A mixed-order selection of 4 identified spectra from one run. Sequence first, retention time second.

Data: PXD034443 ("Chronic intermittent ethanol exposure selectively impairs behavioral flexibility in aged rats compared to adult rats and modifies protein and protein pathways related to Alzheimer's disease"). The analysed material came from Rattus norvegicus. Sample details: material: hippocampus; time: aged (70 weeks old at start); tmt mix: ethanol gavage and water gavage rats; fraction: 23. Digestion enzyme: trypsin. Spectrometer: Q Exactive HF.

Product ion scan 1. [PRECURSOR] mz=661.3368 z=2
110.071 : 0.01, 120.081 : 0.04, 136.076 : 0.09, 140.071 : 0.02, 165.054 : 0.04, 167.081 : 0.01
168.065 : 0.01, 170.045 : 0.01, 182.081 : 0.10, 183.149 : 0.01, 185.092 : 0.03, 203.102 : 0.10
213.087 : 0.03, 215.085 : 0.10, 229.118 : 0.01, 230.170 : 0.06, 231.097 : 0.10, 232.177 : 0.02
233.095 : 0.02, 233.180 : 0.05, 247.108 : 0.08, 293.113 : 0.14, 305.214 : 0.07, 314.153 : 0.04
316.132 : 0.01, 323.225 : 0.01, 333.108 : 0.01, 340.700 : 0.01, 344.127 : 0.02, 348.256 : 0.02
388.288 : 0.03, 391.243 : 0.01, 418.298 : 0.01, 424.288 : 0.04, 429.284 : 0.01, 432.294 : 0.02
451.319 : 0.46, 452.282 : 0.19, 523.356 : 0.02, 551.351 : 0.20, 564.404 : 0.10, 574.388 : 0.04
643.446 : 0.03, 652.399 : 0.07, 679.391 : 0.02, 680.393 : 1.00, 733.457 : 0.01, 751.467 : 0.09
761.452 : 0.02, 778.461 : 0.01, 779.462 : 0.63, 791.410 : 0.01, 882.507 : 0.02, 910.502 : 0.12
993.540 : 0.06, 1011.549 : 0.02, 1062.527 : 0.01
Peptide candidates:
1) [TMTpro]-FVEVMTEY | confident, 99%
Matched peaks: 120.081 immonium F | 136.076 immonium Y | 182.081 y1 | 203.102 int(TE-CO) | 213.087 int(TE-H2O) | 215.085 int(MT-H2O) | 229.118 int(VE) | 231.097 int(TE) | 233.095 int(MT) | 293.113 y2-H2O | 305.214 tag ion | 424.288 a1 | 452.282 b1 | 523.356 a2 | 551.351 b2 | 652.399 a3 | 680.393 b3 | 751.467 a4 | 761.452 b4-H2O | 779.462 b4 | 882.507 a5 | 910.502 b5 | 993.540 b6-H2O | 1011.549 b6
RT (min): 93.0

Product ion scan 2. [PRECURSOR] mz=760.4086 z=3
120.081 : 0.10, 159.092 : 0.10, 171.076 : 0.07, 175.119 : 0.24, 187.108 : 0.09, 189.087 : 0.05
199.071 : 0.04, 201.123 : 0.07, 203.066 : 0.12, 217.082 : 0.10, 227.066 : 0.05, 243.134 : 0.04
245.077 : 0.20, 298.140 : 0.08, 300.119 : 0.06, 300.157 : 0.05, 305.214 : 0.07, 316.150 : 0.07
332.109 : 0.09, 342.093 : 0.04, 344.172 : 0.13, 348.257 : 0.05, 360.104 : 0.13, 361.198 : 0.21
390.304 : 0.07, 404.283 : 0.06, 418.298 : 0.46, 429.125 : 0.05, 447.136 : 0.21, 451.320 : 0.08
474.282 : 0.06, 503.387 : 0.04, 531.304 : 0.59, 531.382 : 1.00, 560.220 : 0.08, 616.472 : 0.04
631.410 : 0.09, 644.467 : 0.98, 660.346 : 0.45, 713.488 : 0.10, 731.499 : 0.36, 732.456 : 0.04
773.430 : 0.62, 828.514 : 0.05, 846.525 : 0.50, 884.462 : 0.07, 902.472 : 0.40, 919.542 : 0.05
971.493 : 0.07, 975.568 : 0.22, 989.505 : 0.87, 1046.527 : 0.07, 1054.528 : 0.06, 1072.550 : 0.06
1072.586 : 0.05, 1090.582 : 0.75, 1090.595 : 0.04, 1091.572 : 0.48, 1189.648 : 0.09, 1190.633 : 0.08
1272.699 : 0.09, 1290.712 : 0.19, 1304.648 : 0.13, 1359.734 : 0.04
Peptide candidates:
1) [TMTpro]-LILSDEDVTSELEGLWR | confident, 99%
Matched peaks: 159.092 immonium W | 171.076 int(TS-H2O) | 175.119 y1 | 189.087 int(TS) | 199.071 int(SE-H2O) | 201.123 int(LS) | 203.066 int(SD) | 217.082 int(SE) | 227.066 int(DE-H2O) | 243.134 int(EL) | 245.077 int(DE) | 298.140 int(LSD-H2O) | 300.157 int(LEG) | 305.214 tag ion | 316.150 int(LSD) | 332.109 int(SDE) | 342.093 int(DED-H2O) | 344.172 y2-NH3 | 360.104 int(DED) | 361.198 y2 | 390.304 a1 | 418.298 b1 | 447.136 int(SDED) | 474.282 y3 | 503.387 a2 | 531.304 y4 | 531.382 b2 | 616.472 a3 | 644.467 b3 | 660.346 y5 | 713.488 b4-H2O | 731.499 b4 | 773.430 y6 | 828.514 b5-H2O | 846.525 b5 | 884.462 y7-H2O | 902.472 y7 | 971.493 y8-H2O | 975.568 b6 | 989.505 y8 | 1072.550 y9-H2O | 1072.586 b7-H2O | 1090.595 b7 | 1272.699 b9-H2O | 1290.712 b9 | 1304.648 y11 | 1359.734 b10-H2O
RT (min): 102.9

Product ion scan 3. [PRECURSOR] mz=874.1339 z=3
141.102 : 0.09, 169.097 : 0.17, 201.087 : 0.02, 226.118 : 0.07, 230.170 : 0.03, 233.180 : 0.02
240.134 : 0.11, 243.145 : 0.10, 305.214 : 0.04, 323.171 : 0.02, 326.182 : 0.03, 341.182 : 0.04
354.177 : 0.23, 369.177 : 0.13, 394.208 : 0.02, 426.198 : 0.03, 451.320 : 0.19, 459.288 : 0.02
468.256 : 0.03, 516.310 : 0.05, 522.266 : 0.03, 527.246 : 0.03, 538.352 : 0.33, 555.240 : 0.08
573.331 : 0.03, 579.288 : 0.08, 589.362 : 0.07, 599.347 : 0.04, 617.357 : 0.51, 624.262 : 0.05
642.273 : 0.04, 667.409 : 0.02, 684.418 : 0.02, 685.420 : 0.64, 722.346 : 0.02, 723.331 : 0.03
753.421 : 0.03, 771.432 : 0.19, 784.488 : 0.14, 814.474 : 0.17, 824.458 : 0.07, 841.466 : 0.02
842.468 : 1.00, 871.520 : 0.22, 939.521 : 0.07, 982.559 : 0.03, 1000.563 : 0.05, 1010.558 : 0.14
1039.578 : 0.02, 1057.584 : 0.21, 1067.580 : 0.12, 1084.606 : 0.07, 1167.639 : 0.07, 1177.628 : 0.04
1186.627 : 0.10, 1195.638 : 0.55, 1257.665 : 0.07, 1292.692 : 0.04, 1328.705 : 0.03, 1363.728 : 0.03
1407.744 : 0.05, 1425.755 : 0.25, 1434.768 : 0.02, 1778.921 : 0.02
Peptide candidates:
1) [TMTpro]-PGGTPGAPAGQPAAEGESVFSK[TMTpro] | confident, 99%
Matched peaks: 141.102 int(AP-CO) | 169.097 int(AP) | 201.087 int(AE) | 226.118 int(QP) | 240.134 int(APA) | 305.214 tag ion | 323.171 int(PGAP) | 354.177 int(PAGQ) | 369.177 int(PAAE) | 394.208 int(PGAPA) | 426.198 int(PAAEG) | 451.320 y1 | 459.288 b2 | 516.310 b3 | 522.266 int(PAGQPA) | 538.352 y2 | 555.240 int(PAAEGE) | 589.362 a4 | 599.347 b4-H2O | 617.357 b4 | 667.409 y3-H2O | 685.420 y3 | 753.421 b6-H2O | 771.432 b6 | 784.488 y4 | 814.474 a7 | 824.458 b7-H2O | 842.468 b7 | 871.520 y5 | 939.521 b8 | 982.559 y6-H2O | 1000.563 y6 | 1010.558 b9 | 1039.578 y7-H2O | 1057.584 y7 | 1067.580 b10 | 1167.639 a11 | 1177.628 b11-H2O | 1186.627 y8 | 1195.638 b11 | 1257.665 y9 | 1292.692 b12 | 1328.705 y10 | 1363.728 b13 | 1407.744 y11-H2O | 1425.755 y11 | 1434.768 b14 | 1778.921 y15
RT (min): 62.5

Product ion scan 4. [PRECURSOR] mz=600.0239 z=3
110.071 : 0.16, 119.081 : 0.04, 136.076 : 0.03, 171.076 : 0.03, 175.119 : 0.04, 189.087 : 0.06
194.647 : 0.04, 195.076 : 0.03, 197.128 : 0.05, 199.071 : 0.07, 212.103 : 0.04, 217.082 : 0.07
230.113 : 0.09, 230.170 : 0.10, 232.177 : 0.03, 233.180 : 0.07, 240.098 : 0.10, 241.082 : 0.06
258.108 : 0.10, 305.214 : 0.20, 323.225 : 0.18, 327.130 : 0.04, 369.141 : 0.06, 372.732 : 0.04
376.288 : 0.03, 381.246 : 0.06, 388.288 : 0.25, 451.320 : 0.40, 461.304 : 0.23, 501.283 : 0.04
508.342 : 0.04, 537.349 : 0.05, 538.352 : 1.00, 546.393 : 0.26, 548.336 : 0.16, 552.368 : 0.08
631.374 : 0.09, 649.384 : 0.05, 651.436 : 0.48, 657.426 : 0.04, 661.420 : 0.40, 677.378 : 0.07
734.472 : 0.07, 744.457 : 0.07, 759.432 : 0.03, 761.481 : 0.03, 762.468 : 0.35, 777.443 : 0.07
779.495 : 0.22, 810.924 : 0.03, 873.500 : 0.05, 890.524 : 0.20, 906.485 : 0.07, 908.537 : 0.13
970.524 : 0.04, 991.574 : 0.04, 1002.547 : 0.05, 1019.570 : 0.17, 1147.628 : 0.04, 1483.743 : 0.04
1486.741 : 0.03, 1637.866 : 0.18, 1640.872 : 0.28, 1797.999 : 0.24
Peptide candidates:
1) LK[TMTpro]DTQEQLSK[TMTpro] | confident, 99%
Matched peaks: 189.087 int(DT-CO) | 199.071 int(DT-H2O) | 212.103 int(TQ-H2O) | 217.082 int(DT) | 230.113 int(TQ) | 240.098 int(QE-H2O) | 258.108 int(QE) | 305.214 tag ion | 372.732 b4-H2O++ | 381.246 y4-H2O++ | 451.320 y1 | 501.283 b6-H2O++ | 538.352 y2 | 546.393 b2 | 548.336 int(K[TMTpro]D) | 631.374 int(K[TMTpro]DT-H2O) | 649.384 int(K[TMTpro]DT) | 651.436 y3 | 661.420 b3 | 734.472 a4 | 744.457 b4-H2O | 761.481 y4-H2O | 762.468 b4 | 777.443 int(K[TMTpro]DTQ) | 779.495 y4 | 873.500 b5-NH3 | 890.524 b5 | 908.537 y5 | 991.574 a6 | 1002.547 b6-NH3 | 1019.570 b6 | 1147.628 b7
RT (min): 32.3